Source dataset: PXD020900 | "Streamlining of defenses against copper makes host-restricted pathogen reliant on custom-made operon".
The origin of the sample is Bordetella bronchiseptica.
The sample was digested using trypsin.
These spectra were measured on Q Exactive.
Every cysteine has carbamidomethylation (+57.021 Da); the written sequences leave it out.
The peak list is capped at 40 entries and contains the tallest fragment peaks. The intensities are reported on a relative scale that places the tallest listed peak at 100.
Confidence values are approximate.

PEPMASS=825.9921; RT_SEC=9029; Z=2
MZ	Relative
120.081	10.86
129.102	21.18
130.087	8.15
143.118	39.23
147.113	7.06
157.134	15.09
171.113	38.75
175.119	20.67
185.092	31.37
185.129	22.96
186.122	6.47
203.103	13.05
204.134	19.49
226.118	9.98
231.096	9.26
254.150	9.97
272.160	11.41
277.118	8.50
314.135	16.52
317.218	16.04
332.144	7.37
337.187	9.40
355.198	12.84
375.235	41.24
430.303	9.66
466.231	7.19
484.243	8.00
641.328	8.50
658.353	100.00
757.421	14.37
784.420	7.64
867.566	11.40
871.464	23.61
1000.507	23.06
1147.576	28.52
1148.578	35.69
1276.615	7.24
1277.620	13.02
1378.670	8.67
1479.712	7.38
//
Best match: ALVDKEQPQLVILGK, probable, 90%
Chemical formula: C75H131N19O22
Calculated monoisotopic mass: 1649.9716 Da
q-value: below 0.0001
Observed mass: 1649.970 Da
Fragment ions: y1-18 = 129.102, y1-17 = 130.087, y1 = 147.113, a2 = 157.134, b2 = 185.129, y2-18 = 186.122, y2 = 204.134, y3 = 317.218, y4 = 430.303, b7 = 784.420, y8 = 867.566
Probably mixed in: AVTTEFENVPADSLR (2+, m/z 824.91): b2 = 171.113, y1 = 175.119, b3 = 272.160, y3 = 375.235, y6 = 658.353, y7 = 757.421, y8 = 871.464, y9 = 1000.507, y10 = 1147.576, y11 = 1276.615